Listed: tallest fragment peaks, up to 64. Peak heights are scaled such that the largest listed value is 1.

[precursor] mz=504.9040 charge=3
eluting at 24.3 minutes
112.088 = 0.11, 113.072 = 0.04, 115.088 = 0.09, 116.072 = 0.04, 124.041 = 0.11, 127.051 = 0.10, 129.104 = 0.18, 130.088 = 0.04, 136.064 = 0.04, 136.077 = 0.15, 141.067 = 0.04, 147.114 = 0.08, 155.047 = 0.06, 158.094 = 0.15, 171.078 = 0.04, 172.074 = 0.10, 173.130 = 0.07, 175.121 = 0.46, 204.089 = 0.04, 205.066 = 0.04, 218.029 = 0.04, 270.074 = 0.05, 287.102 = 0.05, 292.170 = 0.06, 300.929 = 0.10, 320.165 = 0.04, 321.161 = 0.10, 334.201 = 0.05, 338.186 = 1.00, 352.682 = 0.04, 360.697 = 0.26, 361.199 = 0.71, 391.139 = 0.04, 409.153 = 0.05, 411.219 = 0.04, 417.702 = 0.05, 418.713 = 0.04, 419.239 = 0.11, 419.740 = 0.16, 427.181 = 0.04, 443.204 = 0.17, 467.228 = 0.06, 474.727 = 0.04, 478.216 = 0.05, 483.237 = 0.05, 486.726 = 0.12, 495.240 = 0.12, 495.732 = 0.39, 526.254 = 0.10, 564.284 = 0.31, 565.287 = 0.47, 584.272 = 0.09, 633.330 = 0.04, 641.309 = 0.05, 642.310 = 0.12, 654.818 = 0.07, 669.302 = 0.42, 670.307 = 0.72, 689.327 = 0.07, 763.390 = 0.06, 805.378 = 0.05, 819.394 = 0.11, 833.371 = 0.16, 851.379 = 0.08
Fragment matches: y1 = 175.121, y1-NH3 = 158.094, immonium R-NH3 = 112.088, y10^2 = 526.254, y13^2 = 654.818, b2-CH4SO = 141.067, b2 = 205.066, y6 = 633.330
Likeliest peptide: GM(ox)GSIAAM(ox)EAGSKDR [good, 85%]
Modified residues: oxidation on M2 and oxidation on M8 | Explained intensity: 11% | Bond coverage: 4 of 14 | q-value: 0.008 | Observed mass: 1511.690 Da | Order not shown by the fragments: G1-M2, G3-I5, A6-E9, A10-D14

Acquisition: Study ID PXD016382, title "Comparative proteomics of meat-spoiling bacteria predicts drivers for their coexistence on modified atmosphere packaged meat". Sample details: material: bacterial cells; medium: meat simulation medium; time: exponential growth phase. The protein sample was treated with trypsin for digestion. MS/MS on Q Exactive HF-X, fragmentation by HCD.